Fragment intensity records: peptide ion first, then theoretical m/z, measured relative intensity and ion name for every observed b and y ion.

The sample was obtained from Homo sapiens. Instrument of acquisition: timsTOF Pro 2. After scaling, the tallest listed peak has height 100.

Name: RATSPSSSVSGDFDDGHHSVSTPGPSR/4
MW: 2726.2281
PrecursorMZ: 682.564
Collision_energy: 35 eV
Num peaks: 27
300.659 58 b6²⁺
400.717 57 y8²⁺
416.225 40 y4
437.225 62 b9²⁺
509.252 56 b11²⁺
512.762 65 y10²⁺
513.278 70 y5
581.292 100 y11²⁺
600.310 38 b6
614.326 36 y6
687.342 52 b7
701.358 30 y7
724.829 35 y14²⁺
774.374 43 b8
798.363 92 y15²⁺
800.426 59 y8
855.877 57 y16²⁺
873.442 19 b9
884.388 49 y17²⁺
887.458 38 y9
927.904 47 y18²⁺
977.438 44 y19²⁺
1020.954 48 y20²⁺
1024.517 10 y10
1064.470 63 y21²⁺
1132.523 42 b12
1218.597 24 y12

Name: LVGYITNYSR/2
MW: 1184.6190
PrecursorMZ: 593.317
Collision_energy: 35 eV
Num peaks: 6
539.257 100 y4
640.305 86 y5
753.389 80 y6
916.452 79 y7
973.474 76 y8
1072.542 58 y9

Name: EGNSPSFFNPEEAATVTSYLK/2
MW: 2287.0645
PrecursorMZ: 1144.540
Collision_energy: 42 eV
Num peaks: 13
301.114 80 b3
388.146 73 b4
510.292 76 y4
572.231 65 b6
611.340 15 y5
710.408 80 y6
719.299 73 b7
811.456 100 y7
882.493 13 y8
953.530 51 y9
980.411 14 b9
1308.668 91 y12
1422.711 67 y13

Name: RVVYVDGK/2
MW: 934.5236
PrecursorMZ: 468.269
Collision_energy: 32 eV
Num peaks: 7
204.134 100 y2
319.161 56 y3
355.245 41 b3
518.309 43 b4
617.377 40 b5
732.404 90 b6
789.425 5 b7

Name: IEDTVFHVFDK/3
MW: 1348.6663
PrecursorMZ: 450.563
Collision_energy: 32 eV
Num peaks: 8
262.140 89 y2
323.171 58 y5²⁺
396.706 43 y6²⁺
409.208 29 y3
508.277 96 y4
645.336 58 y5
792.404 100 y6
891.472 71 y7

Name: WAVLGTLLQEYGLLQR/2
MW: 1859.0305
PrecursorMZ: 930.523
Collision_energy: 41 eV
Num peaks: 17
258.124 100 b2
303.178 85 y2
357.192 59 b3
416.262 23 y3
470.276 75 b4
586.367 82 y5
628.345 41 b6
741.429 64 b7
749.430 50 y6
854.513 40 b8
878.473 49 y7
1006.532 35 y8
1119.616 45 y9
1232.700 40 y10
1333.747 32 y11
1390.769 42 y12
1503.853 22 y13

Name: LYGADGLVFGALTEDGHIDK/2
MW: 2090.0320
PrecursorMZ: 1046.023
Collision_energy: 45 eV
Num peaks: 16
520.240 100 b5
577.262 46 b6
684.331 72 y6
690.346 74 b7
789.414 92 b8
914.421 90 y8
936.483 36 b9
993.504 33 b10
1027.505 31 y9
1064.541 63 b11
1098.543 23 y10
1155.564 63 y11
1177.625 77 b12
1302.632 36 y12
1401.701 71 y13
1686.833 67 y16

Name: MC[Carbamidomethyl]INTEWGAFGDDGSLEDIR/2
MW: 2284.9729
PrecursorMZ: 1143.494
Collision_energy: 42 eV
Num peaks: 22
292.078 58 b2
403.230 21 y3
405.162 77 b3
519.205 24 b4
532.273 54 y4
645.357 45 y5
732.389 40 y6
749.296 78 b6
789.410 39 y7
904.437 65 y8
935.375 28 b7
992.396 9 b8
1019.464 25 y9
1063.434 41 b9
1076.485 45 y10
1210.502 31 b10
1223.554 100 y11
1267.523 18 b11
1294.591 59 y12
1351.612 42 y13
1537.692 8 y14
1666.734 45 y15

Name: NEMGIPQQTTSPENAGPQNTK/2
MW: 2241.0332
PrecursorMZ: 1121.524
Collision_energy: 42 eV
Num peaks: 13
375.133 54 b3
432.155 76 b4
545.239 99 b5
587.315 50 y5
644.336 100 y6
715.373 44 y7
829.416 29 y8
898.409 91 b8
999.456 65 b9
1055.512 33 y10
1142.544 47 y11
1187.536 54 b11
1344.639 95 y13

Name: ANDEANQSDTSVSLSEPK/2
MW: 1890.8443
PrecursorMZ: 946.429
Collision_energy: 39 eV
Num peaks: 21
244.166 48 y2
301.114 62 b3
373.208 12 y3
430.157 75 b4
460.240 44 y4
501.194 100 b5
573.324 56 y5
615.237 47 b6
660.356 67 y6
743.295 74 b7
759.425 69 y7
830.328 66 b8
846.457 40 y8
945.354 54 b9
947.504 49 y9
1062.531 74 y10
1149.563 53 y11
1232.503 26 b12
1277.622 71 y12
1391.665 44 y13
1462.702 38 y14